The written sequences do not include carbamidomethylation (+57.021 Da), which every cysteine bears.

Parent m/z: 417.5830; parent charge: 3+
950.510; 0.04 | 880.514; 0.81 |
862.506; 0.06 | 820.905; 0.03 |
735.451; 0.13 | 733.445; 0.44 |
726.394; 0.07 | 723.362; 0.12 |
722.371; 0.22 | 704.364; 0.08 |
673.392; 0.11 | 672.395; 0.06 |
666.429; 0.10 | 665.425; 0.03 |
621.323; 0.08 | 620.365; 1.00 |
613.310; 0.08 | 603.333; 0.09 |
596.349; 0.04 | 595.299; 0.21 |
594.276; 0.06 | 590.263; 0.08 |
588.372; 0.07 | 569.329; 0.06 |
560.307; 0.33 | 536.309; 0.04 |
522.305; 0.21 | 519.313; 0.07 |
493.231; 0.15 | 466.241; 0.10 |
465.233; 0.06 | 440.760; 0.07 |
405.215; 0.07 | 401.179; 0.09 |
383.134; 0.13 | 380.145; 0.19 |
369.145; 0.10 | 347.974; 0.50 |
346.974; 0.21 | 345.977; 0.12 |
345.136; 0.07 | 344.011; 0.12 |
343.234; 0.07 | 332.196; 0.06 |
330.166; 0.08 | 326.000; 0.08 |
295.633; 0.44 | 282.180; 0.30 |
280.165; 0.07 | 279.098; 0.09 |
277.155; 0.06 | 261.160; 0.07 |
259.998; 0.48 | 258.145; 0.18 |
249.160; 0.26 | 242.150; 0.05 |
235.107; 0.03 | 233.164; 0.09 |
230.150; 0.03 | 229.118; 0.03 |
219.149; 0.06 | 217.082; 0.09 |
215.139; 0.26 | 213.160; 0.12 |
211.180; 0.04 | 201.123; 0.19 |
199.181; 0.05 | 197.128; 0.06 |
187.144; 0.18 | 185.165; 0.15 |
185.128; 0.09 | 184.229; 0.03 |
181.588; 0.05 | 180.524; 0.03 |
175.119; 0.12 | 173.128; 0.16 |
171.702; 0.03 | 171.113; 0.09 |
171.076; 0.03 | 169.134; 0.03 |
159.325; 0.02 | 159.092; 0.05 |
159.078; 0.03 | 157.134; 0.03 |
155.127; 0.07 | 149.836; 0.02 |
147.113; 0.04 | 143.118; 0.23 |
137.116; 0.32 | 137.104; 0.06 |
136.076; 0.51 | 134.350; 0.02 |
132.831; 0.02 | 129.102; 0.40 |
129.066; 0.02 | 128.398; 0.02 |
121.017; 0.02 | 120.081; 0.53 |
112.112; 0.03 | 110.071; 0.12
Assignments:
* 155.127 = y1
* 519.313 = y4
* 620.365 = y5
* 733.445 = y6
* 880.514 = y7
* 440.760 = y7++
* 569.329 = y10++
* 201.123 = b2
* 258.145 = b3
* 137.116 = y1-H2O
* 603.333 = y5-NH3
* 862.506 = y7-H2O
* 173.128 = a2
* 230.150 = a3
* 405.215 = SGIF internal
* 466.241 = LTNH internal
* 110.071 = imm. H
* 120.081 = imm. F
Candidate peptides: {"ISGIFLTNHIK[Label:13C(6)15N(2)]": "99%"}
Modified residues: a heavy SILAC label on K11 | Calculated monoisotopic mass: 1249.7274 Da | Share of listed intensity explained: 32% | Backbone bonds with an ion: 8 of 10 | Protein match: Sulfhydryl oxidase 2 (QSOX2, Q6ZRP7) | Protein positions: 404-414 | Species: Homo sapiens

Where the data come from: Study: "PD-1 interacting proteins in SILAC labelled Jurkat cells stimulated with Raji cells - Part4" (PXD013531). The sample under study is from Homo sapiens. Sample details: strain: Jurkat T cells with heavy-labelled Raji B cells; material: PD-1-OST affinity-purified complexes from cell lysate; extract: Strep-Tactin affinity purification. The protein sample was treated with trypsin for digestion. Acquired on Orbitrap Fusion Lumos. Fragment peaks have been charge-reduced to 1+ wherever their charge could be determined.